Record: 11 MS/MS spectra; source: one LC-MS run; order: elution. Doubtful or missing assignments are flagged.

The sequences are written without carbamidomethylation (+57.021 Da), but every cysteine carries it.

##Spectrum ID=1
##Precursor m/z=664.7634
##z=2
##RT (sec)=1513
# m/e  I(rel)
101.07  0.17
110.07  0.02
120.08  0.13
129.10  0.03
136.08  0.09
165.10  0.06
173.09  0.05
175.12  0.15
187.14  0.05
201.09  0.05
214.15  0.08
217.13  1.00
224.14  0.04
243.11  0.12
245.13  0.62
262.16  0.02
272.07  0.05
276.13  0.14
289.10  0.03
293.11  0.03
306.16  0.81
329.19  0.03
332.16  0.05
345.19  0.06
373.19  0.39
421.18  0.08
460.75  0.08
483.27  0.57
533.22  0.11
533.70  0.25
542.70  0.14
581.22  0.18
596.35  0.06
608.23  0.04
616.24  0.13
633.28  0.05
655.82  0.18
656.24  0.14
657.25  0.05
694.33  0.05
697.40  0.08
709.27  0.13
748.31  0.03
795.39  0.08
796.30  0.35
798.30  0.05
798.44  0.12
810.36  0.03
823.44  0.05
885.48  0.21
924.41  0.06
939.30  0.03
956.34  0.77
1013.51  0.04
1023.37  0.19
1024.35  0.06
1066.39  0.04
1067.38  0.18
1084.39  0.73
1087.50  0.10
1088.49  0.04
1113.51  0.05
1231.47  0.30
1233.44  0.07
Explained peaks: {"175.12": "y1 +R", "306.16": "y2 +M", "421.18": "y3 +D", "581.22": "y4 +C", "709.27": "y5 +Q", "796.30": "y6 +S", "956.34": "y7 +C", "1084.39": "y8 +Q", "542.70": "y8 2+", "1231.47": "y9 +F", "616.24": "y9 2+", "245.13": "b2 +PF", "373.19": "b3 +Q", "533.22": "b4 +C", "748.31": "b6 +SQ", "1023.37": "b8 +CD", "1066.39": "y8-H2O", "1067.38": "y8-NH3", "533.70": "y8-H2O 2+", "217.13": "a2", "345.19": "a3", "276.13": "FQ internal", "289.10": "QC internal", "101.07": "imm(Q)", "120.08": "imm(F)"}
Rank 1: PFQCSQCDMR
Assignment confidence: 0.99
Mods: only the fixed ones | Formula: C52H81N17O18S3 | Bonds covered: 9 of 9 | Organism: Homo sapiens

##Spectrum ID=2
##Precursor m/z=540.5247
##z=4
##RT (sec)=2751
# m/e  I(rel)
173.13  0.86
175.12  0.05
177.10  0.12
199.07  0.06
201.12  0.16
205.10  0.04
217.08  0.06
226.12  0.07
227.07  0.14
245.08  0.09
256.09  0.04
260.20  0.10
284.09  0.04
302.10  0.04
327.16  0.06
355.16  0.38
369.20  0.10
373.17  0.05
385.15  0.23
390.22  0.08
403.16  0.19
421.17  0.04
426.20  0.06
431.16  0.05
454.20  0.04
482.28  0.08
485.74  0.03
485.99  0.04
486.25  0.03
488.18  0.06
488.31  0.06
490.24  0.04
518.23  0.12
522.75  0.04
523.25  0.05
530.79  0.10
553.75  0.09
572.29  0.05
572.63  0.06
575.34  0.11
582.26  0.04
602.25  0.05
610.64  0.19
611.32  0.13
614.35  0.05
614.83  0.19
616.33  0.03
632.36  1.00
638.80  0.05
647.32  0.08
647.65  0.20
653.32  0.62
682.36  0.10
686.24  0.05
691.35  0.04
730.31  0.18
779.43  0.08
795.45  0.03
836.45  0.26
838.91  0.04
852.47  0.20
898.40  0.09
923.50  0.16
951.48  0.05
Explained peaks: {"175.12": "y1 +R", "369.20": "y3 +GH", "482.28": "y4 +L", "682.36": "y6 +AE", "795.45": "y7 +L", "852.47": "y8 +G", "923.50": "y9 +A", "530.79": "y10 2+ +H", "614.83": "y12 2+ +PA", "572.29": "y17 3+", "610.64": "y18 3+ +D", "653.32": "y19 3+ +Q", "490.24": "y19 4+", "201.12": "b2 +SL", "838.91": "b17 2+", "426.20": "b4-H2O", "173.13": "a2", "572.63": "y17 3+ iso1"}
Rank 1: SLQDASRGDPAHAGLAELGHR with an M+1 precursor
Assignment confidence: 0.90
Mods: none | Formula: C89H144N32O31 | Bonds covered: 12 of 20 | Organism: Homo sapiens

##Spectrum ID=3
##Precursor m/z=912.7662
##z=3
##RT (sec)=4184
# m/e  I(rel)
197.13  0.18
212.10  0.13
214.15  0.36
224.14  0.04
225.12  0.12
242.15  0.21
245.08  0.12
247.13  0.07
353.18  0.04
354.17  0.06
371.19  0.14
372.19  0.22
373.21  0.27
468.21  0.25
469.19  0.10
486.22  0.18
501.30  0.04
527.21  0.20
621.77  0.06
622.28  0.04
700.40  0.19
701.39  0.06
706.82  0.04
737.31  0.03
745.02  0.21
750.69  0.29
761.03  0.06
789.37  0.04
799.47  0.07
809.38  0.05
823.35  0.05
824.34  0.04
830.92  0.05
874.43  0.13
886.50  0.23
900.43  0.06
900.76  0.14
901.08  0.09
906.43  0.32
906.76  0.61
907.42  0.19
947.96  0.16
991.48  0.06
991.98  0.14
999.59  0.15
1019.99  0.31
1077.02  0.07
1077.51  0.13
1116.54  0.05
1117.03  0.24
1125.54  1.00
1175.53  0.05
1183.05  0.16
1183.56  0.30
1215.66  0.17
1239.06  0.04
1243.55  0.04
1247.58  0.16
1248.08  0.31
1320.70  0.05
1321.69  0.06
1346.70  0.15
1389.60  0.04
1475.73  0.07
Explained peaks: {"373.21": "y3 +PEK", "501.30": "y4 +K", "700.40": "y6 +AQ", "799.47": "y7 +V", "886.50": "y8 +S", "999.59": "y9 +L", "1215.66": "y11 +SE", "1346.70": "y12 +M", "1475.73": "y13 +E", "830.92": "y15 2+ +NA", "874.43": "y16 2+ +S", "947.96": "y17 2+ +F", "991.48": "y18 2+ +S", "1019.99": "y19 2+ +G", "1077.02": "y20 2+ +N", "1125.54": "y21 2+ +P", "1183.05": "y22 2+ +D", "1247.58": "y23 2+ +E", "242.15": "b2 +QL", "371.19": "b3 +E", "486.22": "b4 +D", "1389.60": "b13", "1116.54": "y21-H2O 2+", "1117.03": "y21-NH3 2+", "1239.06": "y23-NH3 2+", "224.14": "b2-H2O", "225.12": "b2-NH3", "353.18": "b3-H2O", "354.17": "b3-NH3", "468.21": "b4-H2O", "469.19": "b4-NH3", "737.31": "b7-NH3", "823.35": "b8-H2O", "824.34": "b8-NH3", "214.15": "a2", "906.43": "prec-H2O 3+", "906.76": "prec-NH3 3+", "212.10": "PN internal", "245.08": "ED internal", "991.98": "y18 2+ iso1", "1183.56": "y22 2+ iso1", "1248.08": "y23 2+ iso1"}
Rank 1: QLEDPNGSFSNAEMSELSVAQKPEK with an M+1 precursor
Assignment confidence: 0.90
Mods: none | Formula: C115H183N31O44S | Bonds covered: 18 of 24 | Organism: Homo sapiens

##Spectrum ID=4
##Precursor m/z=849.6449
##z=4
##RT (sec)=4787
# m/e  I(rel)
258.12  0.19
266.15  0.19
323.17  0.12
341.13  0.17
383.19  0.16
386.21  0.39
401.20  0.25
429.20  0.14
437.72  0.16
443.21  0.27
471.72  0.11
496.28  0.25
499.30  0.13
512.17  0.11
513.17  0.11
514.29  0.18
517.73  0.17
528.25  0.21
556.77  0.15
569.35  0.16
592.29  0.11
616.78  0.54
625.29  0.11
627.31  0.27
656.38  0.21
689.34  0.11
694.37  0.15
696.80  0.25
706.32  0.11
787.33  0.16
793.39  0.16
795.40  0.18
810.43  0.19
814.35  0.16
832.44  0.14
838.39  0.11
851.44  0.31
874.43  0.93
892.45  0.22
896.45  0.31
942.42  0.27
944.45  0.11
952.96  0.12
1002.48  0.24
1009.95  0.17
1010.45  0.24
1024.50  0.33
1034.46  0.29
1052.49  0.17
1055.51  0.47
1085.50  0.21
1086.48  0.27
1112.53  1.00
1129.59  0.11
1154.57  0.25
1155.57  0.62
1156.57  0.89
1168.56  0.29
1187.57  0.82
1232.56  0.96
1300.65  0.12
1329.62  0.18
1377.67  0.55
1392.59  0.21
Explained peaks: {"386.21": "y3 +PNR", "499.30": "y4 +L", "874.43": "y7 +PM[Oxidation]M", "437.72": "y7 2+", "1034.46": "y8 +C", "517.73": "y8 2+", "1232.56": "y10 +PT", "616.78": "y10 2+", "1392.59": "y11 +C", "696.80": "y11 2+", "1009.95": "y18 2+", "942.42": "b9", "471.72": "b9 2+", "1055.51": "b10 +L", "1112.53": "b11 +G", "556.77": "b11 2+", "1377.67": "b14 +PPA", "689.34": "b14 2+", "952.96": "b20 2+", "1002.48": "b21 2+ +V", "810.43": "y7-CH4SO", "429.20": "y7-NH3 2+", "1168.56": "y10-CH4SO", "793.39": "b17-NH3 2+", "944.45": "b20-NH3 2+", "266.15": "PPA internal", "323.17": "GPPA internal", "1010.45": "y18 2+ iso1"}
Rank 1: AGMAAHFQQLGPPAPGATSNVCPTCPM[Oxidation]MLPNR
Assignment confidence: 0.45
Also possible: AGMAAHFQQLGPPAPGATSNVCPTCPMM[Oxidation]LPNR 0.45
The doubt is over which residue is modified.
Organism: Homo sapiens

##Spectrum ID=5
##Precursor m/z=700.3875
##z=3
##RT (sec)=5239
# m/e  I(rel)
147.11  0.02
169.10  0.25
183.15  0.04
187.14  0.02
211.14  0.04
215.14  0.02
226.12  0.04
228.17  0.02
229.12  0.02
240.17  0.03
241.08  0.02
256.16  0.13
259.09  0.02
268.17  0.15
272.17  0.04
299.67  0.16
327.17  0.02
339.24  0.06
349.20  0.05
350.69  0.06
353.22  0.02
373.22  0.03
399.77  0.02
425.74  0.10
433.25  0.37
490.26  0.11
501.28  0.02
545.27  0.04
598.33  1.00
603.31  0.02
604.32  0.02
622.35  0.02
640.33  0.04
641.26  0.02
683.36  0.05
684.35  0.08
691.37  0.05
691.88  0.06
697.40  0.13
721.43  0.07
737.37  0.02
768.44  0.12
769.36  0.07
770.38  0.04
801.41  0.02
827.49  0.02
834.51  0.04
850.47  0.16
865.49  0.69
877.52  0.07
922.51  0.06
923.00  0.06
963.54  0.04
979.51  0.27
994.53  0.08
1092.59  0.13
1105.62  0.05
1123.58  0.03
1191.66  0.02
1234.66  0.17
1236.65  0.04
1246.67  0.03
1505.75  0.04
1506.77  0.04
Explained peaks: {"272.17": "y2 +PR", "373.22": "y3 +T", "501.28": "y4 +Q", "598.33": "y5 +P", "299.67": "y5 2+", "697.40": "y6 +V", "349.20": "y6 2+", "768.44": "y7 +A", "865.49": "y8 +P", "433.25": "y8 2+", "994.53": "y9 +E", "1123.58": "y10 +E", "1505.75": "y14", "922.51": "y17 2+ +PIK", "256.16": "b2 +[Carbamyl]-VL", "353.22": "b3 +P", "877.52": "b8", "1105.62": "b10 +VE", "1234.66": "b11 +E", "603.31": "y11-NH3 2+", "228.17": "a2", "169.10": "PA internal", "183.15": "LP-CO internal", "211.14": "LP internal", "226.12": "PQ internal", "229.12": "VE internal", "241.08": "EE-H2O internal", "259.09": "EE internal", "268.17": "PAV internal", "327.17": "PQT internal", "339.24": "PIK internal", "622.35": "PIKPAD internal"}
Rank 1: [Carbamyl]-VLPIKPADVEEPAVPQTPR
Assignment confidence: 0.99
Mods: carbamylation on the N-terminus | Formula: C94H155N25O29 | Bonds covered: 13 of 18 | Organism: Homo sapiens

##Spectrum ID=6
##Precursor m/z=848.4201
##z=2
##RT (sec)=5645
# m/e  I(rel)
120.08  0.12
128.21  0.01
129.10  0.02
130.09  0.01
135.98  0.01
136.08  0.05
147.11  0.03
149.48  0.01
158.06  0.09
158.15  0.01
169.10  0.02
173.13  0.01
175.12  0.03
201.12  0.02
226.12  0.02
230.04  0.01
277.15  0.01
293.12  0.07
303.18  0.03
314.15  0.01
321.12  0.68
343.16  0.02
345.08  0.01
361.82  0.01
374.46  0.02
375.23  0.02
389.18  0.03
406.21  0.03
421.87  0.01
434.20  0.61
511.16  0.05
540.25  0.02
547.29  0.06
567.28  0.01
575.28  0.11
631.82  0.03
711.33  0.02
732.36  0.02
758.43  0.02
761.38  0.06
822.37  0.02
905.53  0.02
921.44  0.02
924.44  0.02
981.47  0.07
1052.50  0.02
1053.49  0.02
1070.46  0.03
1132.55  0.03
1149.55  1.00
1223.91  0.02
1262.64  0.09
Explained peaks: {"175.12": "y1 +R", "303.18": "y2 +Q", "761.38": "y6", "924.44": "y7 +Y", "981.47": "y8 +G", "1052.50": "y9 +A", "1149.55": "y10 +P", "575.28": "y10 2+", "1262.64": "y11 +L", "631.82": "y11 2+", "158.06": "b1 +[Carbamyl]-N", "321.12": "b2 +Y", "434.20": "b3 +L", "547.29": "b4 +L", "293.12": "a2", "406.21": "a3", "169.10": "PA internal", "173.13": "SL-CO internal", "201.12": "SL internal", "226.12": "PAG internal", "277.15": "YL internal", "389.18": "PAGY internal", "136.08": "imm(Y)"}
Rank 1: [Carbamyl]-NYLLPAGYSLEEQR
Assignment confidence: 0.99
Mods: carbamylation on the N-terminus | Formula: C75H114N20O25 | Bonds covered: 10 of 13 | Organism: Homo sapiens

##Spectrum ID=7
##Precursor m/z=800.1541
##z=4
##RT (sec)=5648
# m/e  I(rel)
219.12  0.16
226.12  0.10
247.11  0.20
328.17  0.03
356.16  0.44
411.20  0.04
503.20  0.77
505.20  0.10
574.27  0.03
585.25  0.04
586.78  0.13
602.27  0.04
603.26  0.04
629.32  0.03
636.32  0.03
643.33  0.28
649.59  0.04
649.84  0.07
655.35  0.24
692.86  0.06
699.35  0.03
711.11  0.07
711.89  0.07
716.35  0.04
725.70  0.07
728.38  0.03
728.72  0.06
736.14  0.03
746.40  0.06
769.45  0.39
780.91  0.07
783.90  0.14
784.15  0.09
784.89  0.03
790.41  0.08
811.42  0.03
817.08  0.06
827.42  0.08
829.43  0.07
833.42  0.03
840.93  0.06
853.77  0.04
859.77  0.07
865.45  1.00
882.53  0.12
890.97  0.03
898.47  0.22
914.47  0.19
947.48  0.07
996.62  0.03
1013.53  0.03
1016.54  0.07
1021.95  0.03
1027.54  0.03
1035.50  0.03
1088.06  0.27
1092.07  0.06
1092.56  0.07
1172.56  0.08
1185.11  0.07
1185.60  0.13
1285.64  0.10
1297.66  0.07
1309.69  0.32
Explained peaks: {"914.47": "y7", "1027.54": "y8 +L", "1309.69": "y11 +PGQ", "655.35": "y11 2+", "711.89": "y12 2+ +L", "1013.53": "y17 2+", "1092.56": "y19 2+ +GT", "728.72": "y19 3+", "1185.60": "y20 2+ +W", "833.42": "y21 3+ +Q", "1172.56": "b10"}
Rank 1: CIVMVPQWGTHQ[Deamidated]TVHLPGQLPQHEYLK
Assignment confidence: 0.70
Also possible: CIVMVPQWGTHQTVHLPGQLPQHEYLK with an M+1 precursor 0.15; something unlisted 0.15
Organism: Homo sapiens

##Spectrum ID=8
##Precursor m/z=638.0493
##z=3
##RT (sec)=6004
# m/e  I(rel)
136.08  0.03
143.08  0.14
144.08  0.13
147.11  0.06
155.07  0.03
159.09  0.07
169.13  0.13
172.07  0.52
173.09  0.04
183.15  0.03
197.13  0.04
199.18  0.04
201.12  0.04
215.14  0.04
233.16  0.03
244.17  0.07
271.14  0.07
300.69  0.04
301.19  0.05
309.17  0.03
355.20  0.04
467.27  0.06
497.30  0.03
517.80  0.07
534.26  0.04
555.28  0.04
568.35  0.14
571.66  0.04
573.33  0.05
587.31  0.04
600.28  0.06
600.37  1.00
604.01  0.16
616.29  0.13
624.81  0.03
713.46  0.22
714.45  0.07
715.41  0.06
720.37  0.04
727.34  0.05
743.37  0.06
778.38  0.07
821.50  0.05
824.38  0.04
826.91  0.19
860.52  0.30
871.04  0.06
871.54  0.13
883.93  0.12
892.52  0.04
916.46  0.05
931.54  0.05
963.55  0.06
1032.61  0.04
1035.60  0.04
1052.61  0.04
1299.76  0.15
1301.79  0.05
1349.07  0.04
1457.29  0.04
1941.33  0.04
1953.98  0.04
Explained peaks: {"147.11": "y1 +K", "600.37": "y6", "300.69": "y6 2+", "713.46": "y7 +L", "860.52": "y8 +F", "1032.61": "y10 +TA", "1299.76": "y13 +PVA", "821.50": "y16 2+ +TIK", "871.04": "y17 2+ +V", "172.07": "b1 +[Carbamyl]-Q", "271.14": "b2 +V", "1052.61": "b10", "467.27": "b4-H2O", "517.80": "b10-H2O 2+", "144.08": "a1", "169.13": "PV-CO internal", "173.09": "AT internal", "197.13": "PV internal", "201.12": "VT internal", "215.14": "TI internal", "355.20": "PVSA internal"}
Rank 1: [Carbamyl]-QVTIKPVATAFLPVSAVK
Assignment confidence: 0.90
Mods: carbamylation on the N-terminus | Formula: C89H150N22O24 | Bonds covered: 8 of 17 | Organism: Homo sapiens

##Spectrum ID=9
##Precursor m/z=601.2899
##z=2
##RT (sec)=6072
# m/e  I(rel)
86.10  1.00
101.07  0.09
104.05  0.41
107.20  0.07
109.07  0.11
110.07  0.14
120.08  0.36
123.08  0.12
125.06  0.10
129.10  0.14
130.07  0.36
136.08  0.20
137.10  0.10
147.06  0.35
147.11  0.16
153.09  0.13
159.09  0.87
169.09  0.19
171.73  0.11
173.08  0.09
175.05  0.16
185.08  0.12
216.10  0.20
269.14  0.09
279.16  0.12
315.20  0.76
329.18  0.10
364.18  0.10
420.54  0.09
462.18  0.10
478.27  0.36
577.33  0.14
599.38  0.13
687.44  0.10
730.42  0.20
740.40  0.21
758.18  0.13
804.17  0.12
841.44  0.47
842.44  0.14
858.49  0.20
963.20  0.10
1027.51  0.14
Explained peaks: {"147.11": "y1 +K", "315.20": "y3 +PA", "478.27": "y4 +Y", "577.33": "y5 +V", "740.40": "y6 +Y", "841.44": "y7 +T", "1027.51": "y8 +W", "175.05": "b1 +[Carbamyl]-M", "462.18": "b3 +WT", "129.10": "y1-H2O", "147.06": "a1", "364.18": "TYV internal", "104.05": "imm(M)", "136.08": "imm(Y)", "159.09": "imm(W)"}
Rank 1: [Carbamyl]-MWTYVYPAK
Assignment confidence: 0.99
Mods: carbamylation on the N-terminus | Formula: C58H80N12O14S | Bonds covered: 7 of 8 | Organism: Homo sapiens

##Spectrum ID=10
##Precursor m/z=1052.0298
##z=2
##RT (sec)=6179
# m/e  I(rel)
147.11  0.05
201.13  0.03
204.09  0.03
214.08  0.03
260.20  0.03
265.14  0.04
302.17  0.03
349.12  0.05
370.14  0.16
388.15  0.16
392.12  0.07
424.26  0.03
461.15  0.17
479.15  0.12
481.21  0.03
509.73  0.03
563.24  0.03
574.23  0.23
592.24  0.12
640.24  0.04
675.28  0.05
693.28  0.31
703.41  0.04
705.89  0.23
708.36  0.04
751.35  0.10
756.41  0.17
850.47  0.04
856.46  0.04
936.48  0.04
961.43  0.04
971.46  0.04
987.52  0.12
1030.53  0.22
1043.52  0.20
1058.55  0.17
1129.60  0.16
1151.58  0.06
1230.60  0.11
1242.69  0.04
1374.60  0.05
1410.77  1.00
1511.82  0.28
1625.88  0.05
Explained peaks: {"147.11": "y1 +K", "260.20": "y2 +I", "703.41": "y6", "850.47": "y7 +F", "987.52": "y8 +H", "1058.55": "y9 +A", "1129.60": "y10 +A", "1242.69": "y11 +L", "1410.77": "y13 +PA", "705.89": "y13 2+", "1511.82": "y14 +T", "756.41": "y14 2+", "856.46": "y16 2+ +SL", "936.48": "y17 2+ +C", "392.12": "b3 +[Carbamyl]-STC", "479.15": "b4 +S", "592.24": "b5 +L", "693.28": "b6 +T", "214.08": "b2-H2O", "461.15": "b4-H2O", "574.23": "b5-H2O", "675.28": "b6-H2O", "1043.52": "prec-NH3 2+", "349.12": "TCS internal", "424.26": "PALAA internal"}
Rank 1: [Carbamyl]-STCSLTPALAAHFSENLIK
Assignment confidence: 0.99
Mods: carbamylation on the N-terminus | Formula: C91H147N25O30S | Bonds covered: 13 of 18 | Organism: Homo sapiens

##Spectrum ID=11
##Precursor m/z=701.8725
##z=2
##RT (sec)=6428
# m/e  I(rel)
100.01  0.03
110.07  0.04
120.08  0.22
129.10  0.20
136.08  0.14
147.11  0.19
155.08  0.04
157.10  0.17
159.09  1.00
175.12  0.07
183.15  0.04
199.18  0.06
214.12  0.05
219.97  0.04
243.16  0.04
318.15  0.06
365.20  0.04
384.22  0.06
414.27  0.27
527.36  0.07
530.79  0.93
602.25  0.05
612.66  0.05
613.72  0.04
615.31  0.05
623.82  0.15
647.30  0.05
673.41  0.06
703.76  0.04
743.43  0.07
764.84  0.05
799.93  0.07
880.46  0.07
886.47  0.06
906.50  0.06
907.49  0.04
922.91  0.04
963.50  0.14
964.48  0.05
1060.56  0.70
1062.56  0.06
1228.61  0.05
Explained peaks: {"147.11": "y1 +K", "414.27": "y4 +PAV", "527.36": "y5 +L", "743.43": "y7 +SE", "906.50": "y8 +Y", "963.50": "y9 +G", "1060.56": "y10 +P", "530.79": "y10 2+", "623.82": "y11 2+ +W", "157.10": "b1 +[Carbamyl]-I", "615.31": "y11-NH3 2+", "129.10": "a1", "155.08": "PG internal", "318.15": "PGY internal", "647.30": "PGYSEL internal", "136.08": "imm(Y)", "159.09": "imm(W)"}
Rank 1: [Carbamyl]-IWPGYSELPAVK
Assignment confidence: 0.99
Mods: carbamylation on the N-terminus | Formula: C67H99N15O18 | Bonds covered: 8 of 11 | Organism: Homo sapiens

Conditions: The sample is from Homo sapiens. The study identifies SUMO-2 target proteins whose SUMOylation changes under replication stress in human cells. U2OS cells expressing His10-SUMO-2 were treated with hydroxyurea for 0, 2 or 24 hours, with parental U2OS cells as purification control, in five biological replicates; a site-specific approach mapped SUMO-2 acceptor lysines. Protease: trypsin. Fragmentation type: HCD.